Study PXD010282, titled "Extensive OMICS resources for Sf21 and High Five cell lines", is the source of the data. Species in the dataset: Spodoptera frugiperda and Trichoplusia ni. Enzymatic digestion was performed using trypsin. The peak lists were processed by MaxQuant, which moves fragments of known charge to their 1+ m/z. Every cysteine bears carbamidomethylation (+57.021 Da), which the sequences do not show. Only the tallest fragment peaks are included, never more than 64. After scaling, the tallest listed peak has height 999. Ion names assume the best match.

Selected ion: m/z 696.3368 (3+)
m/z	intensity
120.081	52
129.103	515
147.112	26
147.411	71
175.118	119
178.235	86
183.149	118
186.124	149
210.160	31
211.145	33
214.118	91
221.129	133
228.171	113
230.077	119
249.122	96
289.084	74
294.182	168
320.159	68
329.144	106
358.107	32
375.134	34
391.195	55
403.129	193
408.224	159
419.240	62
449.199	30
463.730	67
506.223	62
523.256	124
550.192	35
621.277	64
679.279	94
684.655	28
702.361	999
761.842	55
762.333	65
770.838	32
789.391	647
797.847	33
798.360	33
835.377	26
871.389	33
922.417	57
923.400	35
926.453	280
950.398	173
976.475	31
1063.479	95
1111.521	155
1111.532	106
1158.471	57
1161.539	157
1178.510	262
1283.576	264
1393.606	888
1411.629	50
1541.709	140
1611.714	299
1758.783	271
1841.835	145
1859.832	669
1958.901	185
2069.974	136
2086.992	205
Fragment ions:
y1 175.118
y3 419.240
y6 702.361
y7 789.391
y8 926.453
y8 2+ 463.730
y10 1111.532
y12 1283.576
y13 1411.629
y14 2+ 770.838
y15 1611.714
y16 1758.783
y17 1859.832
y18 1958.901
b2 228.171
b9 976.475
b11 1161.539
y14-NH3 2+ 762.333
y15-NH3 2+ 797.847
y16-NH3 2+ 871.389
y17-H2O 1841.835
b2-H2O 210.160
b2-NH3 211.145
b15-NH3 2+ 761.842
parent 2086.992
internal TF-CO 221.129
internal GDG 230.077
internal TF 249.122
internal TFA 320.159
internal AEQ 329.144
internal TFAE 449.199
imm(F) 120.081
Ranked matches:
1. KVTFAEQGDGQHSPGEMLR, secure, 99%
Formula: C88H139N27O30S | Intensity explained: 57% | Cleavages seen: 13 of 18 | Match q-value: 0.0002 | Measured neutral mass: 2085.989 Da | Order not fixed by the main ion series: G8-D9, G10-Q11, P14-E16, M17-L18